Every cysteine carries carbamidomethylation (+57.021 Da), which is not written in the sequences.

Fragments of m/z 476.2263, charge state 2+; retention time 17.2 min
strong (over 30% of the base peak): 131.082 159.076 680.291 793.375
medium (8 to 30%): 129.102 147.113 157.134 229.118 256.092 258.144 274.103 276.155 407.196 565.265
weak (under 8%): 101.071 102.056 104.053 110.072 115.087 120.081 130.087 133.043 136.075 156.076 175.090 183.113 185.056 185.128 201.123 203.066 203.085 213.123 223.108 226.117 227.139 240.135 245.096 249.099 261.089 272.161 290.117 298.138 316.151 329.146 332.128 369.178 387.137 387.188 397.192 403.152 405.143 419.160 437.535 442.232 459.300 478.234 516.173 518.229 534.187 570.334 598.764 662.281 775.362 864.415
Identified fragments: 102.056 = E immonium | 104.053 = M immonium | 129.102 = y1-H2O | 130.087 = y1-NH3 | 131.082 = a2 | 147.113 = y1 | 157.134 = internal-AI-CO | 159.076 = b2 | 175.090 = internal-AM-CO | 185.056 = internal-DS-H2O | 185.128 = internal-AI | 201.123 = internal-ID-CO | 203.066 = internal-DS | 203.085 = internal-AM | 229.118 = internal-ID | 256.092 = internal-DSA-H2O | 258.144 = y2-H2O | 261.089 = internal-ME | 272.161 = b3 | 274.103 = internal-DSA | 276.155 = y2 | 290.117 = internal-SAM | 298.138 = internal-IDS-H2O | 316.151 = internal-IDS | 332.128 = internal-AME | 369.178 = b4-H2O | 387.188 = b4 | 397.192 = y7++ | 405.143 = internal-DSAM | 407.196 = y3 | 419.160 = internal-SAME | 478.234 = y4 | 565.265 = y5 | 662.281 = y6-H2O | 680.291 = y6 | 775.362 = y7-H2O | 793.375 = y7 | 864.415 = y8
Best match: SAIDSAMEK
Conf.: almost certain
PTMs: none
Formula: C38H66N10O16S
Calculated monoisotopic mass: 950.4379 Da
Precursor error: +0.2 ppm
Cleavages seen: 8 of 8
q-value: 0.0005

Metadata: Proteins were cut into peptides with trypsin. The instrument was Q Exactive HF, and the fragmentation method was HCD.